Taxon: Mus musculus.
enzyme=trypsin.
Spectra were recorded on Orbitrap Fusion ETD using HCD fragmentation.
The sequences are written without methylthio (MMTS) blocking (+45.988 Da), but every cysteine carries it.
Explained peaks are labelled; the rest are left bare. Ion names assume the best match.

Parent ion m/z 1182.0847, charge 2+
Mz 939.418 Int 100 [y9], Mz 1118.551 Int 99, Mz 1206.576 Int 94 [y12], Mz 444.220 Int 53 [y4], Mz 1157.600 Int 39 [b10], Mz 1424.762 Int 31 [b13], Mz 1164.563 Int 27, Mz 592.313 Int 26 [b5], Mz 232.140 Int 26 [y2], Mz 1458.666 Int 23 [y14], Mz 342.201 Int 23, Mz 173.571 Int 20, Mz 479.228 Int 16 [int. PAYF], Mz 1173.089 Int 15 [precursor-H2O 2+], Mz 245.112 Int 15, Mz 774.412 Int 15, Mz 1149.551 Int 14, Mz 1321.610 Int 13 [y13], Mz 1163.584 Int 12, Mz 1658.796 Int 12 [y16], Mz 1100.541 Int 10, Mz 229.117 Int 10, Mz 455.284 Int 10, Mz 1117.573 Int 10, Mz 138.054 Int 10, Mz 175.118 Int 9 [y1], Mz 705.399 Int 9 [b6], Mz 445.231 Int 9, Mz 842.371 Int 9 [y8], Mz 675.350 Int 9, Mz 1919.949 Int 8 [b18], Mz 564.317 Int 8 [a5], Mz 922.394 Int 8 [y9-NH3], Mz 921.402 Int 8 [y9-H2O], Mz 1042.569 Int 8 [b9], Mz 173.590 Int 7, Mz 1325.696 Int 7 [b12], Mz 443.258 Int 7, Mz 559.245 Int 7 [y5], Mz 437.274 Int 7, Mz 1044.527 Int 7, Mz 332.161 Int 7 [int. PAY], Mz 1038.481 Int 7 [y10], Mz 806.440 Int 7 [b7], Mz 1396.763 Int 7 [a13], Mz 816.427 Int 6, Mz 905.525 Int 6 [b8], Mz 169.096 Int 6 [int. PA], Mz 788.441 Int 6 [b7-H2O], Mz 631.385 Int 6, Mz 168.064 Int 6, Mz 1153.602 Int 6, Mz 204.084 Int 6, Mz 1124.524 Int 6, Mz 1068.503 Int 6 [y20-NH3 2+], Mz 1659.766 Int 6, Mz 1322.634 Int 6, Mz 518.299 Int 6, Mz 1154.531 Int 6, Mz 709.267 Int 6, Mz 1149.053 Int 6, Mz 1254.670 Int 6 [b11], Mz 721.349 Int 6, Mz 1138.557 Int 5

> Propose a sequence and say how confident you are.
{"IPAYFITVHDPAVPPGEDPDGR": "99%"}